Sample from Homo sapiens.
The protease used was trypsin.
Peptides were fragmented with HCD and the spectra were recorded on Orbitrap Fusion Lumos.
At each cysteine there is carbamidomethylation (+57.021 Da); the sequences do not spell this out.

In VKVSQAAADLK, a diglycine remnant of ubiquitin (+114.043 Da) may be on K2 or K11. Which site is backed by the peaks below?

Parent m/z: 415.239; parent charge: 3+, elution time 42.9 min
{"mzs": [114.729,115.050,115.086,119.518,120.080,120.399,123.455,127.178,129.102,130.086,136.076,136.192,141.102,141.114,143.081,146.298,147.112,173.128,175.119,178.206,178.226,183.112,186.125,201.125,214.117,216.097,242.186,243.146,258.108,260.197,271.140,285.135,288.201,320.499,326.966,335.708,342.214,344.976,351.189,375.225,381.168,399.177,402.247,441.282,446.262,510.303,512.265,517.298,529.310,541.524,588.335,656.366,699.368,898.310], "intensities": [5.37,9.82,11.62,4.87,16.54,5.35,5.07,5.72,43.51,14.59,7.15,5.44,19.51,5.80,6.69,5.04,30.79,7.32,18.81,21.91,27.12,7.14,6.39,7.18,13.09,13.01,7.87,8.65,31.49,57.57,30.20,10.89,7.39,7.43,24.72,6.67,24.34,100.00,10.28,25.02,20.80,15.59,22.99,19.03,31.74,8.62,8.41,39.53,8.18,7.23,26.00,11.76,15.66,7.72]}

y2 at 260.197, y4 at 446.262 and y5 at 517.298 will fit K2 but will not fit K11. The peptide is VK[GG]VSQAAADLK; the site is K2.

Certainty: high
Labelled peaks: 129.102 (y1-H2O), 130.086 (y1-NH3), 147.112 (y1), 214.117 (int. AAA), 242.186 (y2-H2O), 258.108 (int. AAD), 260.197 (y2), 271.140 (int. QAA), 342.214 (b2), 375.225 (y3), 441.282 (b3), 446.262 (y4), 510.303 (b4-H2O), 517.298 (y5), 588.335 (y6), 656.366 (b5), 699.368 (y7-NH3)